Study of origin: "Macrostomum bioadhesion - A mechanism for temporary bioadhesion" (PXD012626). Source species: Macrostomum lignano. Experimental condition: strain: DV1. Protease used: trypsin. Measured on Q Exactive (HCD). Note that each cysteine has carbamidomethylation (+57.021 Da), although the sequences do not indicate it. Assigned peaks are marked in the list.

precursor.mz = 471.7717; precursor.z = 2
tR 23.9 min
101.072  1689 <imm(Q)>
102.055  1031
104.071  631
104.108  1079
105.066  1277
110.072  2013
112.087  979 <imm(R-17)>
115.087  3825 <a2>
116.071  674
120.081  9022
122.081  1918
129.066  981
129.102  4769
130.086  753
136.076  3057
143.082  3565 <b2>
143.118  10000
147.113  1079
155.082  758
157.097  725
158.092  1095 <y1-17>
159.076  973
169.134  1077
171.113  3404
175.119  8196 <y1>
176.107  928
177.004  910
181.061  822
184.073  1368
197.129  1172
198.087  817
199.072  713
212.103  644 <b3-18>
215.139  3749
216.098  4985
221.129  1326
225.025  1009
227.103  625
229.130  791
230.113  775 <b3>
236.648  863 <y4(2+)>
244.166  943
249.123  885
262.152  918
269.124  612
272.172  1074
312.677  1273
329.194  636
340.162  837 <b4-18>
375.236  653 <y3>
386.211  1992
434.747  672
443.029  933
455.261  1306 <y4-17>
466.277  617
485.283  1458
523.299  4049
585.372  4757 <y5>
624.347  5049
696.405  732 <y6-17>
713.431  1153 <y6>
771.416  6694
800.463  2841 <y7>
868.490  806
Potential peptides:
1) AASQLPVTR, probability 99%
Precursor mass error: -0.6 ppm | Intensity explained: 27% | Bond coverage: 6 of 8 | Measured neutral mass: 941.529 Da | Stretches of unproven order: V7-T8